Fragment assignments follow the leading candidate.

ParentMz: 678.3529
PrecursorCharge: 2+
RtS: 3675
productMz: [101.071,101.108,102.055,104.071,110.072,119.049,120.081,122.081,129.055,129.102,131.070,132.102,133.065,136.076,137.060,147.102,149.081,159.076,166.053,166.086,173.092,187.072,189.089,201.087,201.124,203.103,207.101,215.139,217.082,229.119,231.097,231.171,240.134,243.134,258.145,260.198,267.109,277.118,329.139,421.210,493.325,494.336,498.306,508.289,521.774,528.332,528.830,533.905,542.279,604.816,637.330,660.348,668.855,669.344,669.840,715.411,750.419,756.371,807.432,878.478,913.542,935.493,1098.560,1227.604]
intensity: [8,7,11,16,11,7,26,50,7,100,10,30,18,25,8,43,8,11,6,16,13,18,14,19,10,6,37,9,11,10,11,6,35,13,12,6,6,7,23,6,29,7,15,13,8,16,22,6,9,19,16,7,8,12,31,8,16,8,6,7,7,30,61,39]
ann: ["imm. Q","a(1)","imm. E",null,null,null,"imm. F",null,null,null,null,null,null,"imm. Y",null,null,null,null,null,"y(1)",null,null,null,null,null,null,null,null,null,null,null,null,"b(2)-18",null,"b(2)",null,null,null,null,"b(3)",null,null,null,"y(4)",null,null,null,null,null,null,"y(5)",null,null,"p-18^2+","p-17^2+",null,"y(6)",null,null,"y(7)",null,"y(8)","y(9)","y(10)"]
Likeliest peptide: KEYGQIESVRF [very high]
Modifications: none; Elemental formula: C61H94N16O19; Protein match: RNA-binding protein 34 (RBM34, P42696); Location: 206-216; Species: Homo sapiens; Stretches of unproven order: S8-R10

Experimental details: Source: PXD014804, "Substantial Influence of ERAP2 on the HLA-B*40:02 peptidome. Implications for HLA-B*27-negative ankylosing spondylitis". The sample was obtained from Homo sapiens. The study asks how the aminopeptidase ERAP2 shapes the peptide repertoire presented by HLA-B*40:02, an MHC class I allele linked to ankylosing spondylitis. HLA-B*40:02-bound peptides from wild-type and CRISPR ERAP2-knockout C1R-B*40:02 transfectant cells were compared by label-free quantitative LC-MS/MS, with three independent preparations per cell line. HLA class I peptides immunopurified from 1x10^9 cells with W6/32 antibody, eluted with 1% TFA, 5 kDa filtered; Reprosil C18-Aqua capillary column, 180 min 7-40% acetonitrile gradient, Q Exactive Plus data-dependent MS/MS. Sample details: strain: HMy2.C1R transfected with HLA-B*40:02; material: B lymphoblastoid cells; extract: HLA class I-bound peptides (W6/32 immunoaffinity, acid elution). Enzyme: none (no digestion step). The experiment used HCD for fragmentation.